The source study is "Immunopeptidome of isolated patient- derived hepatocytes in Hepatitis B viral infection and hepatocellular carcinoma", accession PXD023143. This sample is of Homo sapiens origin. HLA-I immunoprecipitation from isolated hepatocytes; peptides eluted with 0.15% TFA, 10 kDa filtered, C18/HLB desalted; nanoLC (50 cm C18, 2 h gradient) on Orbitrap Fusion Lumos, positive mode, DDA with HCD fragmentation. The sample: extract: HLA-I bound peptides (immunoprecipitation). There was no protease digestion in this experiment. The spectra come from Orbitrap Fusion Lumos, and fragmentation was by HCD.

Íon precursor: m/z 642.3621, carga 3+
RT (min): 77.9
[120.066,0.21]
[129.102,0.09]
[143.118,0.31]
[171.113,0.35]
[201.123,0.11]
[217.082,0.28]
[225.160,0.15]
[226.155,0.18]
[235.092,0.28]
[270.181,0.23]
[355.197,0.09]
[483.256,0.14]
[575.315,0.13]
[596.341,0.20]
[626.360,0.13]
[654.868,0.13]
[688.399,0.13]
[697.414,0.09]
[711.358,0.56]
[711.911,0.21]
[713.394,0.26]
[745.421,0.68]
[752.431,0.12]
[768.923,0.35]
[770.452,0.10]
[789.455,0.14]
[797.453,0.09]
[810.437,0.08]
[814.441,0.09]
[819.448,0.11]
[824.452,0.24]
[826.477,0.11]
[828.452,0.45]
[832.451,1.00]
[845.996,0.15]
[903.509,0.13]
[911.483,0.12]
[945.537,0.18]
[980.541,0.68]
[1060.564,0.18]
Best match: GLVPKEGALDLSGLRAIDT (confidence 99%)
Explained intensity: 71%; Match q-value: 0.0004; Organism: Homo sapiens
Fragment assignments: y1 (120.066) | a2 (143.118) | b2 (171.113) | internal-LS (201.123) | y2-H2O (217.082) | internal-PK (226.155) | y2 (235.092) | b3 (270.181) | internal-PKE (355.197) | internal-PKEGA (483.256) | y5 (575.315) | internal-PKEGAL (596.341) | y6 (688.399) | y7 (745.421) | b8 (752.431) | b16++ (789.455) | y8-H2O (814.441) | y16-H2O++ (819.448) | y16++ (828.452) | y8 (832.451) | b17++ (845.996) | b18++ (903.509) | y9 (945.537) | b10 (980.541) | y10 (1060.564)